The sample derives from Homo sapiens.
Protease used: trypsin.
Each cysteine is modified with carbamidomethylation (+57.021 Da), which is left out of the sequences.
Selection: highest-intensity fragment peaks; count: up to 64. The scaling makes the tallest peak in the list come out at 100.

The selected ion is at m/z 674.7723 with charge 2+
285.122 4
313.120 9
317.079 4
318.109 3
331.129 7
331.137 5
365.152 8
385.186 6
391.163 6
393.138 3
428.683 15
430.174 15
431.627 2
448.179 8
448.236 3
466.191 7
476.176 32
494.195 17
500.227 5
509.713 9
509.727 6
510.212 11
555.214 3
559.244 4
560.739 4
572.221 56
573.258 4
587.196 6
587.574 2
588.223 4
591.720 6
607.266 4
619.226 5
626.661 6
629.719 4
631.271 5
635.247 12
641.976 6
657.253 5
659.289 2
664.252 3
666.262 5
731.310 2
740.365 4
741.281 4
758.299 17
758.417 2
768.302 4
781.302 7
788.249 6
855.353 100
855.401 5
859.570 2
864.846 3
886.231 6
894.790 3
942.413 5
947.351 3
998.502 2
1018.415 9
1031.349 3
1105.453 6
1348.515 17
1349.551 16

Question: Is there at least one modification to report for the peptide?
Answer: Yes. The peptide carries the following: phosphorylation on Y8.

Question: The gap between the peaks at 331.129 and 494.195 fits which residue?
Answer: The spacing comes out at 163.066. That corresponds to tyrosine (Y), residue mass 163.063.

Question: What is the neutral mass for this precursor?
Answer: It is 1347.530 Da, since (m/z − 1.00728) × 2 gives that value.

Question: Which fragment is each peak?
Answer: 572.22 [y(4)] | 758.30 [y(5) +W] | 855.35 [y(6) +P] | 1018.42 [y(7) +Y] | 509.71 [y(7)++] | 1105.45 [y(8) +S] | 331.13 [b(3) +ENS] | 494.20 [b(4) +Y] | 741.28 [y(5)-NH3] | 313.12 [b(3)-H2O] | 476.18 [b(4)-H2O] | 466.19 [a(4)] | 666.26 [p-NH3++] | 510.21 [y(7)++ 13C]

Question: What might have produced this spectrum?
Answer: ENSYPWPY[+79.9663]GR, probability 0.99

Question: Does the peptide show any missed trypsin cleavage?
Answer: No missed sites.

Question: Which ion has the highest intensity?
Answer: m/z 855.353, ion y(6), the last 6 residues (PWPYGR), charge 1+.